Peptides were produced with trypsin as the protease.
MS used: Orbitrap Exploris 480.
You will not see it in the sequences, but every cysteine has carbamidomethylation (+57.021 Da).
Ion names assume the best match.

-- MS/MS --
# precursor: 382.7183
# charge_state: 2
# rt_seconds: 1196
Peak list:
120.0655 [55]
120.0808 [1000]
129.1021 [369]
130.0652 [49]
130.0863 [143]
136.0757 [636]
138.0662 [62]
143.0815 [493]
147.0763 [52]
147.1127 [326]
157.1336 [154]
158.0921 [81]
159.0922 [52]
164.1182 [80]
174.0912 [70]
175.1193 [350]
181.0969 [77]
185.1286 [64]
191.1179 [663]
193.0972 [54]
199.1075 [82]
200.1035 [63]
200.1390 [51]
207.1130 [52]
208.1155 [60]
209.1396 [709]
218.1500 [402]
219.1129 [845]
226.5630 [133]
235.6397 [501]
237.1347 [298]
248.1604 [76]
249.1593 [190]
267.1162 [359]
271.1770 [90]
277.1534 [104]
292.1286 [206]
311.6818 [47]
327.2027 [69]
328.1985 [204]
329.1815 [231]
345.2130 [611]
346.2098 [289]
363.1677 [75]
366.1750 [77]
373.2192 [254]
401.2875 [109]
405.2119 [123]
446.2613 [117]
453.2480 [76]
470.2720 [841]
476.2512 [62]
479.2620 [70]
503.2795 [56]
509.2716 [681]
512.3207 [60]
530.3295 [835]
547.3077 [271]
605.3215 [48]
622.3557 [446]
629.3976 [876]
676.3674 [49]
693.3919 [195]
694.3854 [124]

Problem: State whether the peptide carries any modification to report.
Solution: Negative.

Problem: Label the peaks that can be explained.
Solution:
- 129.1021: y1-H2O+
- 130.0863: y1-NH3+
- 136.0757: Imm-Y
- 143.0815: b2+
- 147.1127: y1+
- 200.1390: y2-H2O+
- 218.1500: y2+
- 311.6818: y5++
- 328.1985: y3-H2O+
- 329.1815: y3-NH3+
- 346.2098: y3+
- 363.1677: internal-YQA
- 405.2119: internal-LYQ
- 476.2512: internal-ALYQ
- 509.2716: y4+
- 622.3557: y5+
- 676.3674: y6-NH3+
- 693.3919: y6+

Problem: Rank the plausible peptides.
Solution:
  AALYQAK	99%

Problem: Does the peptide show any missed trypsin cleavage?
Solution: No missed cleavages.

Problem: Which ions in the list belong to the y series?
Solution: y1, y2, y3, y4, y5 and y6.

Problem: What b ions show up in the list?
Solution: b2.

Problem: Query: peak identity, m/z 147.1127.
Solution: m/z 147.1127 represents y1+, namely the last residue (K), charge 1+.